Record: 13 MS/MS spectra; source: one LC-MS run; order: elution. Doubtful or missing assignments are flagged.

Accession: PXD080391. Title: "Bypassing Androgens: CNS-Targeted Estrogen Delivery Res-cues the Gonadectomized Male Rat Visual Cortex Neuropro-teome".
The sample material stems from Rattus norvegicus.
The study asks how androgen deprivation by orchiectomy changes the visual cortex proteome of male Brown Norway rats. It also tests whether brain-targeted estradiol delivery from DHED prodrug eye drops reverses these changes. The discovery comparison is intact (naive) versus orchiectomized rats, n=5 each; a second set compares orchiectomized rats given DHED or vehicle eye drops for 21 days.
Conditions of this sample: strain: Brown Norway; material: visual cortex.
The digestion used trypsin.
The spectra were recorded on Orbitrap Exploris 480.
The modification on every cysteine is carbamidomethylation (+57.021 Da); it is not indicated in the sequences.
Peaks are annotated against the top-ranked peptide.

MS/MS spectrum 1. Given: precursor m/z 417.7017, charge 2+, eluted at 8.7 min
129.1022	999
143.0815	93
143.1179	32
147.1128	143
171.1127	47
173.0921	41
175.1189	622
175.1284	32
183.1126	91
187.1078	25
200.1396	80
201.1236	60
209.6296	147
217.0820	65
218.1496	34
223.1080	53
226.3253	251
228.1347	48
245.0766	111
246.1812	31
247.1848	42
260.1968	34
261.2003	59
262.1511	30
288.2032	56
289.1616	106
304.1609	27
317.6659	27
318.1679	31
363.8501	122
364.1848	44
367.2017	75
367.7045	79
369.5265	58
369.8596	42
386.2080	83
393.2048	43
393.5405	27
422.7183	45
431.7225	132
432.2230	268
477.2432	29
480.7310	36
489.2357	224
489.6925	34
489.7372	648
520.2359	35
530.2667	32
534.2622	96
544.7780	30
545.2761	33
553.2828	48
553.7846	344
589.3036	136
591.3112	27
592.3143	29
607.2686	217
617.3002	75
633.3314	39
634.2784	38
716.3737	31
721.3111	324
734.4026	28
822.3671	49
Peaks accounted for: 175.1189 -> y1+ +R, 520.2359 -> y4+ +TED, 607.2686 -> y5+ +S, 721.3111 -> y6+ +N, 228.1347 -> b2+ +IN, 200.1396 -> a2+
Proposed peptide: INSTEDR
How sure: fairly confident
Could also be: -
Modifications: none | Calculated monoisotopic mass: 833.3879 Da | Cleavages seen: 4 of 6 | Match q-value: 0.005

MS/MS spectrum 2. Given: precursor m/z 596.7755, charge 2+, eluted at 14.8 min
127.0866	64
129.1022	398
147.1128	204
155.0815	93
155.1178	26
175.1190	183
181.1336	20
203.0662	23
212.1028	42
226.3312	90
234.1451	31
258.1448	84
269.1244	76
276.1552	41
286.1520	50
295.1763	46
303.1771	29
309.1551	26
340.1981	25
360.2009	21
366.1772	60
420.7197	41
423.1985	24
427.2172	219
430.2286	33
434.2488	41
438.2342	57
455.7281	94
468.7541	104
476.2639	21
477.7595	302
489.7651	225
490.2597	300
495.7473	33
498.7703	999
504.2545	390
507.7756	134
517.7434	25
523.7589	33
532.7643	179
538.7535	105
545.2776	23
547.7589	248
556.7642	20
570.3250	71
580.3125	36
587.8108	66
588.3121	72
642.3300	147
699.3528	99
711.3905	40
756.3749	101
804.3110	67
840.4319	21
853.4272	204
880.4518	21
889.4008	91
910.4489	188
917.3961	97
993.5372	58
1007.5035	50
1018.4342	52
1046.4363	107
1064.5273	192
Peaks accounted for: 147.1128 -> y1+ +K, 276.1552 -> y2+ +E, 438.2342 -> y7++, 495.7473 -> y8++ +D, 203.0662 -> b2+ +SD, 804.3110 -> b7+, 917.3961 -> b8+ +L, 1046.4363 -> b9+ +E, 129.1022 -> y1-H2O+, 258.1448 -> y2-H2O+, 889.4008 -> a8+
Proposed peptide: SDDNRESLEK
How sure: fairly confident
Could also be: -
Modifications: none | Calculated monoisotopic mass: 1191.5368 Da | Cleavages seen: 5 of 9 | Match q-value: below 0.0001
Another precursor seems to contribute: KGPGPGGPGGAGGAR (2+), giving 175.1190 -> y1+, 303.1771 -> y3+, 340.1981 -> b4+, 360.2009 -> y4+, 545.2776 -> y7+, 642.3300 -> y8+, 699.3528 -> y9+, 756.3749 -> y10+, 853.4272 -> y11+, 910.4489 -> y12+, 1007.5035 -> y13+, 1064.5273 -> y14+

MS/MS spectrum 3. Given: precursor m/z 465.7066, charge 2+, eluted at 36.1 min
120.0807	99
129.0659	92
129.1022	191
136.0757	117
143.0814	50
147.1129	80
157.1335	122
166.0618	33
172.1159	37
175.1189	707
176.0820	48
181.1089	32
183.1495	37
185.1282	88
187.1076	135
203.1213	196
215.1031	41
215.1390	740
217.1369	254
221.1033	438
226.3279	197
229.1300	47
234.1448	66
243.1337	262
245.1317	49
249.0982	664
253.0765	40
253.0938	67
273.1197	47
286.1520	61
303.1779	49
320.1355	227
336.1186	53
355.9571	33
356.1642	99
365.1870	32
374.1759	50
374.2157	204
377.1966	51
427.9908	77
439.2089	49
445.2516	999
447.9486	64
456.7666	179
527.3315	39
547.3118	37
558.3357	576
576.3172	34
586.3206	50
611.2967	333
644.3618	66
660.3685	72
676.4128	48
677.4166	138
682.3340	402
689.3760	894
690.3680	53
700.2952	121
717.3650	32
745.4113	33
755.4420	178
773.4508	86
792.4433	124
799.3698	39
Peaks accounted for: 147.1129 -> y1+ +K, 234.1448 -> y2+ +S, 365.1870 -> y3+ +M, 700.2952 -> y6+ +GYD, 799.3698 -> y7+ +V, 129.1022 -> y1-H2O+, 203.1213 -> a2+, 136.0757 -> imm Y
Proposed peptide: MVGYDMSK
How sure: fairly confident
Could also be: -
Modifications: none | Calculated monoisotopic mass: 929.3987 Da | Cleavages seen: 5 of 7 | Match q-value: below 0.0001
Another precursor seems to contribute: EIMIAAQR (2+), giving 175.1189 -> y1+, 243.1337 -> b2+, 303.1779 -> y2+, 374.1759 -> b3+, 374.2157 -> y3+, 445.2516 -> y4+, 558.3357 -> y5+, 689.3760 -> y6+

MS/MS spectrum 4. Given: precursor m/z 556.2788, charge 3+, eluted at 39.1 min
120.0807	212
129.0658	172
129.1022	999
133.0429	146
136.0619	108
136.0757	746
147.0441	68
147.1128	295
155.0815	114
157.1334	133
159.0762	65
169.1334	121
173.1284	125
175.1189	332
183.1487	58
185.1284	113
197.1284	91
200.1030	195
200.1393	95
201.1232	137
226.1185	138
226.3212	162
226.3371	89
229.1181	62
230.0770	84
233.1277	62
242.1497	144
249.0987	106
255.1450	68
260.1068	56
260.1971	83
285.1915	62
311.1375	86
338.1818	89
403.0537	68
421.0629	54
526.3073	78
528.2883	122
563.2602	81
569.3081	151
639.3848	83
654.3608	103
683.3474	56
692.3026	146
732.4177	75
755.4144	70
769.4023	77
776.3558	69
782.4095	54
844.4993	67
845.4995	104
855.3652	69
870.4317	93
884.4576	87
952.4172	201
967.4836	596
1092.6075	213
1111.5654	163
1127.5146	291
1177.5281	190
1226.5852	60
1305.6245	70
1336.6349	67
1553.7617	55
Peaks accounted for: 175.1189 -> y1+ +R, 654.3608 -> y5+, 870.4317 -> y7+ +TD, 967.4836 -> y8+ +P, 1127.5146 -> y9+ +C, 1226.5852 -> y10+ +V, 129.0658 -> b2+ +AG, 200.1030 -> b3+ +A, 1336.6349 -> y11-H2O+, 242.1497 -> GAL internal, 133.0429 -> imm C(cam), 136.0757 -> imm Y
Proposed peptide: AGALQVCPTDSYTKR
How sure: confident
Could also be: -
Modifications: only the fixed ones | Calculated monoisotopic mass: 1665.8145 Da | Cleavages seen: 8 of 14 | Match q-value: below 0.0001

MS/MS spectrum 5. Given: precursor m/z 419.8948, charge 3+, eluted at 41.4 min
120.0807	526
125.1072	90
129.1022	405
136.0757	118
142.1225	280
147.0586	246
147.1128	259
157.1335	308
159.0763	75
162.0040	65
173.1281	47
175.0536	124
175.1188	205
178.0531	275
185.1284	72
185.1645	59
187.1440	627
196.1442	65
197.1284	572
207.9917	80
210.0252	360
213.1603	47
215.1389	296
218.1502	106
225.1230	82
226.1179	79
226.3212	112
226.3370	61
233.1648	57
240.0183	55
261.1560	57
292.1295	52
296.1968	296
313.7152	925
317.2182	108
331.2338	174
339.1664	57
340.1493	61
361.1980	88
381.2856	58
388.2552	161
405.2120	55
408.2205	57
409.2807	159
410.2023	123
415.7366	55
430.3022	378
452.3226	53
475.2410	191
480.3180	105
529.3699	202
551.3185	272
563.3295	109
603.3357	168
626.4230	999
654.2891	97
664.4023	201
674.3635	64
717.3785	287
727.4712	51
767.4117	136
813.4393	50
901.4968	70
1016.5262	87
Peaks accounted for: 175.1188 -> y1+ +R, 361.1980 -> y2+ +W, 475.2410 -> y3+ +N, 603.3357 -> y4+ +K, 717.3785 -> y5+ +N, 415.7366 -> y6++ +L, 901.4968 -> y7+ +A, 1016.5262 -> y8+ +D, 813.4393 -> y6-NH3+, 225.1230 -> b2-NH3+, 339.1664 -> b3-H2O+, 340.1493 -> b3-NH3+, 410.2023 -> b4-H2O+
Proposed peptide: QLDALNKNWR
How sure: fairly confident
Could also be: -
Modifications: none | Calculated monoisotopic mass: 1256.6626 Da | Cleavages seen: 8 of 9 | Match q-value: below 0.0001
Another precursor seems to contribute: LTPVVLAK (2+), giving 147.1128 -> y1+, 215.1389 -> b2+, 218.1502 -> y2+, 331.2338 -> y3+, 430.3022 -> y4+, 529.3699 -> y5+, 626.4230 -> y6+, 727.4712 -> y7+

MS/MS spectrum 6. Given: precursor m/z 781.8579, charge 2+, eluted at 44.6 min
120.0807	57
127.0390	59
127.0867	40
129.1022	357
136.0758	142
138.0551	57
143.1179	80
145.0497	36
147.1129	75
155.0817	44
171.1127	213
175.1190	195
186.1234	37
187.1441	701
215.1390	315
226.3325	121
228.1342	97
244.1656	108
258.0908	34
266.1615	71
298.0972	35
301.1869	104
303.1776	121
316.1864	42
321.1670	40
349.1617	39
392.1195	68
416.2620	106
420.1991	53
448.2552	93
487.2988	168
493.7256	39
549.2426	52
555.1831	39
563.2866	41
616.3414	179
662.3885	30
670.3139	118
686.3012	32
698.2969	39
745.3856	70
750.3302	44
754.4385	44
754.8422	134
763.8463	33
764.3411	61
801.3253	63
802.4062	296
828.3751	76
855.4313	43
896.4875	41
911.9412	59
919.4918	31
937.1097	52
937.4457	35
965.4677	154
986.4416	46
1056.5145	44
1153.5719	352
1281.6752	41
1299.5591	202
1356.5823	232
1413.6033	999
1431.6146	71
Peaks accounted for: 175.1190 -> y1+ +R, 303.1776 -> y2+ +Q, 416.2620 -> y3+ +L, 171.1127 -> b2+ +IG, 1431.6146 -> y12-H2O+, 143.1179 -> a2+
Proposed peptide: IGDELDNNM[+15.9949]ELQR
How sure: fairly confident
Could also be: -
Modifications: oxidation on M9 | Calculated monoisotopic mass: 1561.7042 Da | Cleavages seen: 4 of 12 | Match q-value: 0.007
Another precursor seems to contribute: TLTPGGHAEHDGKPFCHKPCYATLFGPK (4+), giving 147.1129 -> y1+, 215.1390 -> b2+, 244.1656 -> y2+, 301.1869 -> y3+, 316.1864 -> b3+, 448.2552 -> y4+, 662.3885 -> y6+, 896.4875 -> y8+, 1056.5145 -> y9+, 1153.5719 -> y10+

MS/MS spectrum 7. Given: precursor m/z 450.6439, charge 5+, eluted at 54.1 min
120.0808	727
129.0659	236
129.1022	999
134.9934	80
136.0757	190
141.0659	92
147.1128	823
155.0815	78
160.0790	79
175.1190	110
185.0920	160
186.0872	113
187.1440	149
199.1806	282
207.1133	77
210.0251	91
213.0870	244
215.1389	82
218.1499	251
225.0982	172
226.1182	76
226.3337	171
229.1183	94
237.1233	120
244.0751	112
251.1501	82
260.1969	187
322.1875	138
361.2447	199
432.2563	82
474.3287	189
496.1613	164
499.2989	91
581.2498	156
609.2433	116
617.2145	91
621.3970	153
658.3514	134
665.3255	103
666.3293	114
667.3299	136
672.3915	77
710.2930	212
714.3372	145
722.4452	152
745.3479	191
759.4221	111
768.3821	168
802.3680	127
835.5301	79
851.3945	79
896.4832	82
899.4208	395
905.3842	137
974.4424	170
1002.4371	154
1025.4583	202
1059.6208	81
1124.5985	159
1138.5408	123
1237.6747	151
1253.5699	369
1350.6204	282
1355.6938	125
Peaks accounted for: 147.1128 -> y1+ +K, 260.1969 -> y2+ +L, 1355.6938 -> y11+, 186.0872 -> b2+ +AN, 129.1022 -> y1-H2O+, 665.3255 -> b7-NH3+, 120.0808 -> imm F, 136.0757 -> imm Y
Proposed peptide: ANVDKPGLVDDFKNKYNALK
How sure: tentative
Could also be: -

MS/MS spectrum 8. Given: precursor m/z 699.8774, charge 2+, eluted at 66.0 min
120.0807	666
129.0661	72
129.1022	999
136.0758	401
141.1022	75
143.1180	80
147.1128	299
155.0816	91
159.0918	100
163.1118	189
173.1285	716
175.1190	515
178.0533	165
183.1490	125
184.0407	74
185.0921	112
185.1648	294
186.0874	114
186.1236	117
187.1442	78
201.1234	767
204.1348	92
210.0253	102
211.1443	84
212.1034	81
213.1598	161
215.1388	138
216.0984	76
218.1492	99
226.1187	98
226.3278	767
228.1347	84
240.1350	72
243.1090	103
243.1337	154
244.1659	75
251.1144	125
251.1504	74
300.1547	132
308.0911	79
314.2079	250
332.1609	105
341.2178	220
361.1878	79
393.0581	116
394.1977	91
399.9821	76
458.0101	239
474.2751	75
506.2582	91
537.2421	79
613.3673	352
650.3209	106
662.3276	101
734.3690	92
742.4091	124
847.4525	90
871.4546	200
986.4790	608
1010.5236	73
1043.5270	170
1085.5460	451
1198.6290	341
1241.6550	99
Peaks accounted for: 175.1190 -> y1+ +R, 613.3673 -> y5+, 742.4091 -> y6+ +E, 871.4546 -> y7+ +E, 986.4790 -> y8+ +D, 1085.5460 -> y9+ +V, 1198.6290 -> y10+ +L, 201.1234 -> b2+ +TV, 314.2079 -> b3+ +L, 173.1285 -> a2+
Proposed peptide: TVLVDEEPLLDR
How sure: confident
Could also be: -
Modifications: none | Calculated monoisotopic mass: 1397.7402 Da | Cleavages seen: 7 of 11 | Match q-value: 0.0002

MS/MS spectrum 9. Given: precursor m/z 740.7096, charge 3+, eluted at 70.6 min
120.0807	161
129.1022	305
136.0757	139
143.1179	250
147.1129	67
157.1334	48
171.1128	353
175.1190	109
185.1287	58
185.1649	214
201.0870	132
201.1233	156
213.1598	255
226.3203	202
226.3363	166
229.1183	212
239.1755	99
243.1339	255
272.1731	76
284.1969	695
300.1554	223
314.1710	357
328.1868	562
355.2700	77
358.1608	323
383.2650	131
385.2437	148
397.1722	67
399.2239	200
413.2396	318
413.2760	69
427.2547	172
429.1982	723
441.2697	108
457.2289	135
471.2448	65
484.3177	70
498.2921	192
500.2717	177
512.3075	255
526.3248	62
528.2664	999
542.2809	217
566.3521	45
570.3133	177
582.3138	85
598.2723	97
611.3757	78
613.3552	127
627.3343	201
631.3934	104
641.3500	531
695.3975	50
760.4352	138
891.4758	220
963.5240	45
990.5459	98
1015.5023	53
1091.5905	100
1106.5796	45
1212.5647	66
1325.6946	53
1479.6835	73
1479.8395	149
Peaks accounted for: 175.1190 -> y1+ +R, 272.1731 -> y2+ +P, 631.3934 -> y5+ +FVL, 760.4352 -> y6+ +E, 891.4758 -> y7+ +M, 990.5459 -> y8+ +V, 1091.5905 -> y9+ +T, 1325.6946 -> y11+ +SF, 1212.5647 -> b11-H2O+, 120.0807 -> imm F
Proposed peptide: QSGVKEEHSFTVMEFVLPR
How sure: fairly confident
Could also be: -
Modifications: none | Calculated monoisotopic mass: 2219.1045 Da | Cleavages seen: 8 of 18 | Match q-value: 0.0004

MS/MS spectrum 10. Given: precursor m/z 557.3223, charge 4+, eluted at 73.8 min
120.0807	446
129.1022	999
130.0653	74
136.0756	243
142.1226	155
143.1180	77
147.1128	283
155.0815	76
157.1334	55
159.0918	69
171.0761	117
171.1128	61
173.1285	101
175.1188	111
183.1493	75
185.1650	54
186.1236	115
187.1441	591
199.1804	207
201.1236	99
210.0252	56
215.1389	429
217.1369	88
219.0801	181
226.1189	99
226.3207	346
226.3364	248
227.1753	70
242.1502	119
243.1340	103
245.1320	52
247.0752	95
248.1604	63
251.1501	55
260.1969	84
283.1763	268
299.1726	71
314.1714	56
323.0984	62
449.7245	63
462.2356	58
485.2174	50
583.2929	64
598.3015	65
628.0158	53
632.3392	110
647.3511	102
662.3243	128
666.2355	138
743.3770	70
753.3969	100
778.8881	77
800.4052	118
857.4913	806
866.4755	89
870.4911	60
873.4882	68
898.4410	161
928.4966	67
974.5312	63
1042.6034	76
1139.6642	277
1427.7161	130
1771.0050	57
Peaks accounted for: 147.1128 -> y1+ +K, 260.1969 -> y2+ +I, 187.1441 -> y3++ +I, 647.3511 -> y5+ +NC, 857.4913 -> y7+ +PL, 1042.6034 -> y9+ +GK, 1139.6642 -> y10+ +P, 1771.0050 -> y16+, 215.1389 -> b2+ +LT, 129.1022 -> y1-H2O+, 226.1189 -> APG internal, 283.1763 -> PGK internal, 299.1726 -> IQG internal, 462.2356 -> KDFA internal, 485.2174 -> PLNC internal, 598.3015 -> PLNCI internal, 120.0807 -> imm F
Proposed peptide: LTIQGLKDFAPGKPLNCIIK
How sure: fairly confident
Could also be: -
Modifications: only the fixed ones | Calculated monoisotopic mass: 2225.2606 Da | Cleavages seen: 9 of 19 | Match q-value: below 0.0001

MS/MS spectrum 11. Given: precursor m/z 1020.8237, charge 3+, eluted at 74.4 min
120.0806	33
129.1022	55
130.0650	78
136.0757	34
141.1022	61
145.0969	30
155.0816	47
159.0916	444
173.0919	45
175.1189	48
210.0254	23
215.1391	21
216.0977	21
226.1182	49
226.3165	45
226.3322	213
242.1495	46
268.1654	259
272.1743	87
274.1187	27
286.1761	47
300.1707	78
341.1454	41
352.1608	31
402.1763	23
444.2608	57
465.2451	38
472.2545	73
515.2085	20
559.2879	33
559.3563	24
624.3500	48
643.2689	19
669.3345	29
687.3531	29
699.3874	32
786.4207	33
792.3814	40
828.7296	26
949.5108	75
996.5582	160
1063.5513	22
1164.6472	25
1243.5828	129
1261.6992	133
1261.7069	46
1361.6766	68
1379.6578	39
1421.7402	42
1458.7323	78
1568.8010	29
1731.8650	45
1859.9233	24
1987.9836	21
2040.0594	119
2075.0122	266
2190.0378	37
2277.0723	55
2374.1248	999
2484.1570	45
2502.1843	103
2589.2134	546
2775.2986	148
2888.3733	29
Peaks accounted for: 175.1189 -> y1+ +R, 272.1743 -> y2+ +P, 699.3874 -> y6+, 786.4207 -> y7+ +S, 996.5582 -> y9+ +PL, 1164.6472 -> y11+ +PA, 1261.6992 -> y12+ +P, 1421.7402 -> y13+ +C, 1568.8010 -> y14+ +F, 1731.8650 -> y15+ +Y, 1859.9233 -> y16+ +Q, 1987.9836 -> y17+ +Q, 2075.0122 -> y18+ +S, 2190.0378 -> y19+ +D, 2277.0723 -> y20+ +S, 2374.1248 -> y21+ +P, 2502.1843 -> y22+ +Q, 2589.2134 -> y23+ +S, 2775.2986 -> y24+ +W, 2888.3733 -> y25+ +L, 173.0919 -> b2+ +AT, 286.1761 -> b3+ +L, 472.2545 -> b4+ +W, 559.2879 -> b5+ +S, 2484.1570 -> y22-H2O+, 155.0816 -> b2-H2O+, 268.1654 -> b3-H2O+, 669.3345 -> b6-H2O+, 145.0969 -> a2+, 444.2608 -> a4+, 215.1391 -> TL internal, 216.0977 -> SQ internal, 226.1182 -> QP internal, 274.1187 -> WS internal, 300.1707 -> LW internal, 402.1763 -> WSQ internal, 515.2085 -> PSDSQ internal, 643.2689 -> PSDSQQ internal, 120.0806 -> imm F, 136.0757 -> imm Y, 159.0916 -> imm W
Proposed peptide: ATLWSQPSDSQQYFCPPAPLSPSSRPR
How sure: confident
Could also be: -
Modifications: only the fixed ones | Calculated monoisotopic mass: 3059.4560 Da | Cleavages seen: 20 of 26 | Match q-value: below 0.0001

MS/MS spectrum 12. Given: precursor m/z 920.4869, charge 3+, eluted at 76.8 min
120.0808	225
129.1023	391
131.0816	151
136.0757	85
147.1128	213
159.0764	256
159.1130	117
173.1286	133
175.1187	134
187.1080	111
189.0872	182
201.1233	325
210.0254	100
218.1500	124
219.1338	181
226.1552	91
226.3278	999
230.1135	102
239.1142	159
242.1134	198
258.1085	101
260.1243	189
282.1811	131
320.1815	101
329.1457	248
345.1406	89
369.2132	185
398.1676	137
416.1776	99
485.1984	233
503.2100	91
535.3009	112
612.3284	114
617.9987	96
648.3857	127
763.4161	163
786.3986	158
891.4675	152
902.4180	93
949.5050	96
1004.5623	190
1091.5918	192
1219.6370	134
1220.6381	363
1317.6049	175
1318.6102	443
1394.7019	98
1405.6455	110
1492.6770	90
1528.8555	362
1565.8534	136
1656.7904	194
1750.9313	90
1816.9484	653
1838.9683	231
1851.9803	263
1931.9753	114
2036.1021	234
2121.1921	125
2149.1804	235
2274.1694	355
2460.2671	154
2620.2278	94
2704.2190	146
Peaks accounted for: 147.1128 -> y1+ +K, 535.3009 -> y4+ +TMR, 648.3857 -> y5+ +I, 763.4161 -> y6+ +D, 891.4675 -> y7+ +Q, 1004.5623 -> y8+ +L, 1091.5918 -> y9+ +S, 1816.9484 -> y15+, 1931.9753 -> y16+ +D, 2274.1694 -> y19+ +TQL, 2460.2671 -> y21+ +SV, 201.1233 -> b2+ +LS, 129.1023 -> y1-H2O+, 282.1811 -> b3-H2O+, 369.2132 -> b4-H2O+, 173.1286 -> a2+
Proposed peptide: LSVSVTQLDPKEEELSLQDITMRK
How sure: confident
Could also be: -
Modifications: none | Calculated monoisotopic mass: 2758.4423 Da | Cleavages seen: 12 of 23 | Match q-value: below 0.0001

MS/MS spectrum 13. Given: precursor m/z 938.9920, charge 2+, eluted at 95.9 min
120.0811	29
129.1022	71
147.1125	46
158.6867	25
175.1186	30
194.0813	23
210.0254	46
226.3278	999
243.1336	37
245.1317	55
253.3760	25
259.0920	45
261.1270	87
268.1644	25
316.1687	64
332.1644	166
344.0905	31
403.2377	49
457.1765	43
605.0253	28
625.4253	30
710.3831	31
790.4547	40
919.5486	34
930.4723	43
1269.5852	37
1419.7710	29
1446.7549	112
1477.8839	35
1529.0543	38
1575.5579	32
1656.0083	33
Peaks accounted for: 147.1125 -> y1+ +K, 1446.7549 -> y13+, 261.1270 -> b2+ +LM[+15.9949], 332.1644 -> b3+ +A, 129.1022 -> y1-H2O+, 268.1644 -> b3-CH4SO+, 930.4723 -> parent-NH3++
Proposed peptide: LM[+15.9949]AVPNLSMLETIDSVK
How sure: fairly confident
Could also be: -
Modifications: oxidation on M2 | Calculated monoisotopic mass: 1875.9686 Da | Cleavages seen: 4 of 16 | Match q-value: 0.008